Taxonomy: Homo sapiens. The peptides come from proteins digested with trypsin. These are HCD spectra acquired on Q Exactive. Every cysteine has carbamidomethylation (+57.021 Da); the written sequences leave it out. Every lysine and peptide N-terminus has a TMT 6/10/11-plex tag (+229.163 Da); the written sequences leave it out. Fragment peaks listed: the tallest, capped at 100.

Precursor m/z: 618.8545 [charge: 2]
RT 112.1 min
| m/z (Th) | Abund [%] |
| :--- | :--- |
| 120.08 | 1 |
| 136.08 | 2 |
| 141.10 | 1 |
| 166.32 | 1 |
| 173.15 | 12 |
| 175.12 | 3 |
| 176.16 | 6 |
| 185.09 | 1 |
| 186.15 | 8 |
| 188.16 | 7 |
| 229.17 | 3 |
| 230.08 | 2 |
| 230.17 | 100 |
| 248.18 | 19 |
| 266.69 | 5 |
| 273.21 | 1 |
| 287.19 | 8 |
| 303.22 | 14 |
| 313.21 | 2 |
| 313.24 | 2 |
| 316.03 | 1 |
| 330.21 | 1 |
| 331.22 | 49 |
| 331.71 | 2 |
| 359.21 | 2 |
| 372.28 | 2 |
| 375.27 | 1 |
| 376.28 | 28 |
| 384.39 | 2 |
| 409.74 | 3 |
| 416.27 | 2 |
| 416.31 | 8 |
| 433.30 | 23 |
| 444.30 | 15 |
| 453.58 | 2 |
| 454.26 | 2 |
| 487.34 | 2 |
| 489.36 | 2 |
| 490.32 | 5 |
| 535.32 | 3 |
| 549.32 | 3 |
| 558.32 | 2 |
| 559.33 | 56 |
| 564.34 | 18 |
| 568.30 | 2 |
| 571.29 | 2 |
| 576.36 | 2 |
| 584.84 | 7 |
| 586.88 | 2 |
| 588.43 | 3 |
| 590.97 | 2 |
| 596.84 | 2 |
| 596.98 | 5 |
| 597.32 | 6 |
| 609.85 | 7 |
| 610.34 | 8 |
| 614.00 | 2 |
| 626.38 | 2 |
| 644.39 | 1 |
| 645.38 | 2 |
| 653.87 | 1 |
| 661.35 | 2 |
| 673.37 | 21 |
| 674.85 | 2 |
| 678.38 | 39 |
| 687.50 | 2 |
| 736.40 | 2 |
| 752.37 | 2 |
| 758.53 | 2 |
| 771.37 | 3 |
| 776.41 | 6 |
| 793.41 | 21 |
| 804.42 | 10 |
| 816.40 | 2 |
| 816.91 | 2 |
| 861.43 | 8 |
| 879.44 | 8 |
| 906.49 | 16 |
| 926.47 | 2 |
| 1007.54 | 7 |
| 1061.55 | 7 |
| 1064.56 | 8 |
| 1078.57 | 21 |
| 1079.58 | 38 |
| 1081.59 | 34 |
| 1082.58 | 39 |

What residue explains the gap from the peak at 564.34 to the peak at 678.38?
The residue mass of asparagine (N) is 114.04, which matches the gap of 114.04.

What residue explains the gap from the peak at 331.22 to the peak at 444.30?
Gap: 113.08 | Match: leucine or isoleucine (L/I) | Residue mass: 113.08

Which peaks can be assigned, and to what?
ion	m/z
internal DN	230.08
whole tag	230.17
a1	303.22
b1	331.22
y1	376.28
y2-NH3	416.27
a2	416.31
y2	433.30
b2	444.30
b3	559.33
y3	564.34
precursor-H2O++	609.85
precursor-NH3++	610.34
a4	645.38
y4-NH3	661.35
b4	673.37
y4	678.38
a5	776.41
y5	793.41
b5	804.42
b6	861.43
y6	906.49

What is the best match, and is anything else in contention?
#1 TIDNMGK (99%)